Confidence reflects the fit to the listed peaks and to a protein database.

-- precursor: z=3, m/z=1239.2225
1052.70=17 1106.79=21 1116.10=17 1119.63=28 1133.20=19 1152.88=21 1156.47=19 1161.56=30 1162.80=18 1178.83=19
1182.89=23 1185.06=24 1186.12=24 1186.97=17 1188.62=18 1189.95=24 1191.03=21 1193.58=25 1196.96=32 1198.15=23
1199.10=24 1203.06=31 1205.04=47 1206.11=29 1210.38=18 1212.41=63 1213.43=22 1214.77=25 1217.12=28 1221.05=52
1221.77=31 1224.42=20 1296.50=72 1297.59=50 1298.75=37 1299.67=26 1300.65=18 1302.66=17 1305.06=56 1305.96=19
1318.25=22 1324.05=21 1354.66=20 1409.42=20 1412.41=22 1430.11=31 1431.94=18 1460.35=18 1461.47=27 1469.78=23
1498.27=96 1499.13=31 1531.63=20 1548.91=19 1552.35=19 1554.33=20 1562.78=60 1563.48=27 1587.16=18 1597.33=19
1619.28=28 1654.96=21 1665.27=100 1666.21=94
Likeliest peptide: MEFALEGDDVISSWDEVN[Deamidated]ETFDSM[Oxidation]GLHENLLR
Confidence: toss-up
Alternatives: MEFALEGDDVISSWDEVNETFDSM[Oxidation]GLHEN[Deamidated]LLR [long shot]
The peaks do not settle the modification site.
Neutral mass: 3714.646 Da
Matched peaks for the first candidate:
1548.91  y13
1161.56  y19^2
1205.04  y20^2 +S
1305.06  y22^2 +IS
1354.66  y23^2 +V
1412.41  y24^2 +D
1469.78  y25^2 +D
1498.27  y26^2 +G
1562.78  y27^2 +E
1619.28  y28^2 +L
1654.96  y29^2 +A

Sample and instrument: Sample from Selaginella moellendorffii. Conditions of this sample: run type: fraction series; material: green tissue; extract: native protein extract, size exclusion chromatography; fraction: SEC fraction 23. The proteins had been digested by trypsin. Instrument = Orbitrap Fusion Lumos. Low-resolution MS/MS; allow 0.5 m/z on fragment masses.